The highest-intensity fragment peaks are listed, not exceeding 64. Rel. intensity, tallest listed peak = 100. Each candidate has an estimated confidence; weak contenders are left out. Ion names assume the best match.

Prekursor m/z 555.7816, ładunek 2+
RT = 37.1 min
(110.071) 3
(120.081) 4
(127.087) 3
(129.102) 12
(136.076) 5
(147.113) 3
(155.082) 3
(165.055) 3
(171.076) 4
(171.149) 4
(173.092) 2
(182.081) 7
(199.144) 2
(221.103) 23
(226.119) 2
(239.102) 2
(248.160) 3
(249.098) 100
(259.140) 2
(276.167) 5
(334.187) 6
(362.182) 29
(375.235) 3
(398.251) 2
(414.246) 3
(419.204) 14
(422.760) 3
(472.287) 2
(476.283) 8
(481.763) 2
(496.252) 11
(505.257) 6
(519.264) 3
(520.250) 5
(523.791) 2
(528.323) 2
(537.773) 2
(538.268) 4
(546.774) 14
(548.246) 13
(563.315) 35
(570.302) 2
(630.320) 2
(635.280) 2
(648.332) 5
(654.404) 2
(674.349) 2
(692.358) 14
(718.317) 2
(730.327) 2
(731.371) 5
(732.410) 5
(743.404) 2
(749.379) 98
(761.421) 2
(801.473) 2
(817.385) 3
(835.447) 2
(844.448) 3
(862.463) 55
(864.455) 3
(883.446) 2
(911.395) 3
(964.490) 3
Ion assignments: 110.071 [H immonium]; 221.103 [a2]; 249.098 [b2]; 259.140 [y2-NH3]; 276.167 [y2]; 334.187 [a3]; 362.182 [b3]; 375.235 [y3]; 419.204 [b4]; 476.283 [y4]; 496.252 [b9²⁺]; 520.250 [a5]; 546.774 [precursor-H2O²⁺]; 548.246 [b5]; 563.315 [y5]; 635.280 [b6]; 674.349 [y6-H2O]; 692.358 [y6]; 718.317 [b7-H2O]; 731.371 [y7-H2O]; 749.379 [y7]; 817.385 [b8-H2O]; 844.448 [y8-H2O]; 862.463 [y8]
Peptide call: [-17.0265]-QHLGESTVRT 99%
Mods: cyclisation to pyroglutamate on the N-terminus; Calculated mass: 1109.5465 Da; Error: +1.9 ppm; Cleavages seen: 8 of 9; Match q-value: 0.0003; Protein: ATP synthase F(1) complex subunit beta, mitochondrial (ATP5F1B, P06576); Location: 101-110; Measured neutral mass: 1109.549 Da; Order not fixed by the main ion series: Q1-H2

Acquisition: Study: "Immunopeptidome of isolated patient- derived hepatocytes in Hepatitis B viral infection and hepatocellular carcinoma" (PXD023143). Organism(s): Homo sapiens. Experimental condition: extract: HLA-I bound peptides (immunoprecipitation). Was there a digestion step? No, the peptides were measured without protease treatment. MS/MS on Orbitrap Fusion Lumos, fragmentation by HCD.